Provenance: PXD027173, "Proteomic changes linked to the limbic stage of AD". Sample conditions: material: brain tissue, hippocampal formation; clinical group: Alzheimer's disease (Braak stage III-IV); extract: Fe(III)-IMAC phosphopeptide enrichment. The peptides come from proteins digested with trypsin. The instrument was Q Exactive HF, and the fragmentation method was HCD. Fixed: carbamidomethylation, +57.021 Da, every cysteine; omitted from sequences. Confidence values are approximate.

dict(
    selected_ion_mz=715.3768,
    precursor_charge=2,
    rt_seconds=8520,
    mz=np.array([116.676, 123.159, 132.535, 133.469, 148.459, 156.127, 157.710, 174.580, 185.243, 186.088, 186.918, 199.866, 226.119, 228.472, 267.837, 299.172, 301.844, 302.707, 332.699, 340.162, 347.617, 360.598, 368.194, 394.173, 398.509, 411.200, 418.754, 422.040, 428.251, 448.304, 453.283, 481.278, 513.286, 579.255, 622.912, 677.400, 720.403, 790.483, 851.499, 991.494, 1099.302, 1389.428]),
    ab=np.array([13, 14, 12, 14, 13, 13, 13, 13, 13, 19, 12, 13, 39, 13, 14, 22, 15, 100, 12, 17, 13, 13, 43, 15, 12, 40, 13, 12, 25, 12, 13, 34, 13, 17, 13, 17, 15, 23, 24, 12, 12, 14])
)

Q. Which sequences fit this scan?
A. NAIS(+79.97)LPVIGGPQAL
Estimated probability: 99%

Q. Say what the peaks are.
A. 186.088 is b2, 299.172 is b3, 340.162 is int. GGPQ, 368.194 is b4-98, 394.173 is int. IS(+79.97)L, 428.251 is y4, 481.278 is b5-98, 579.255 is b5, 677.400 is b7-98, 790.483 is b8-98, 851.499 is y9

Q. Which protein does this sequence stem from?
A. Cdc42 effector protein 2 (CDC42EP2, O14613), residues 106 to 119.

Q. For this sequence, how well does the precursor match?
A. Since the calculated m/z is 715.3762, the error works out to +0.9 ppm.

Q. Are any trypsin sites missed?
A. No, none.